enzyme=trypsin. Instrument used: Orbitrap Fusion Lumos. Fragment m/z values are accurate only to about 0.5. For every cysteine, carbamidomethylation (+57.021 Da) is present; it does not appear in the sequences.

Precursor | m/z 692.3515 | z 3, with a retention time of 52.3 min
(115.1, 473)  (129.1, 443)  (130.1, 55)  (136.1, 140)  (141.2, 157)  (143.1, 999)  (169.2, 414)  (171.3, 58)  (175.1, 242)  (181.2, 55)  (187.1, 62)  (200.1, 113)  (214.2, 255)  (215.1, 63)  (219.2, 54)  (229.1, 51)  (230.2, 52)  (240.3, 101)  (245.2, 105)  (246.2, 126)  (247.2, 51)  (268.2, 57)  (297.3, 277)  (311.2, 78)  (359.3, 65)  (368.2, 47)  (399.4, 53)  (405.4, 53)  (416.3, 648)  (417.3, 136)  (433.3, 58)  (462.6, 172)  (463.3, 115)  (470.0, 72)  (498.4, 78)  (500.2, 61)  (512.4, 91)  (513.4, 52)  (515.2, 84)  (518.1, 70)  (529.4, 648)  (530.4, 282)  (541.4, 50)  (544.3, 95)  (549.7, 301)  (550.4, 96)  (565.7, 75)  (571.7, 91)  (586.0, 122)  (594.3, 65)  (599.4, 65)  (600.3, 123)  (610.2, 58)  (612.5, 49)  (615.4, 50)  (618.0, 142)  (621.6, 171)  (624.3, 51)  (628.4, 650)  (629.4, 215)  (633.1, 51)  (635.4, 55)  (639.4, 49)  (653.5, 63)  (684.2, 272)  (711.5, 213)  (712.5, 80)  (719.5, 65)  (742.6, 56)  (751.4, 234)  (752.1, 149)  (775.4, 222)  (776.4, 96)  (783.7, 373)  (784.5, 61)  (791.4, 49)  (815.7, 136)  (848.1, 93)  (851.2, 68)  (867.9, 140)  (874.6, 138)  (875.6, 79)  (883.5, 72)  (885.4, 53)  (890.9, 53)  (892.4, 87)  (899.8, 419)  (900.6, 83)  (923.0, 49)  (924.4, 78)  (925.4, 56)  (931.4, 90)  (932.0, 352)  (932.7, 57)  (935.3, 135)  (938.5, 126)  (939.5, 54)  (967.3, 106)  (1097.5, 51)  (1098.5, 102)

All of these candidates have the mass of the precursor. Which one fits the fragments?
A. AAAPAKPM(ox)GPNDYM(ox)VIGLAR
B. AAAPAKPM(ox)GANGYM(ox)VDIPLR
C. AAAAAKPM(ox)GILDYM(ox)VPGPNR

AAAPAKPM(ox)GPNDYM(ox)VIGLAR, choice A. Totals of matched b and y ions: 16 for A, 10 for B and 6 for C.

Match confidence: 0.98
Fragment assignments: 115.1 = a2, 136.1 = Y immonium, 143.1 = b2, 175.1 = y1, 214.2 = b3, 229.1 = y2-NH3, 246.2 = y2, 311.2 = b4, 359.3 = y3, 416.3 = y4, 417.3 = y4 iso1, 529.4 = y5, 530.4 = y5 iso1, 621.6 = y17^3, 628.4 = y6, 629.4 = y6 iso1, 633.1 = y11^2, 775.4 = y7, 776.4 = y7 iso1, 783.7 = y14^2, 931.4 = y17^2, 938.5 = y8, 939.5 = y8 iso1, 967.3 = y18^2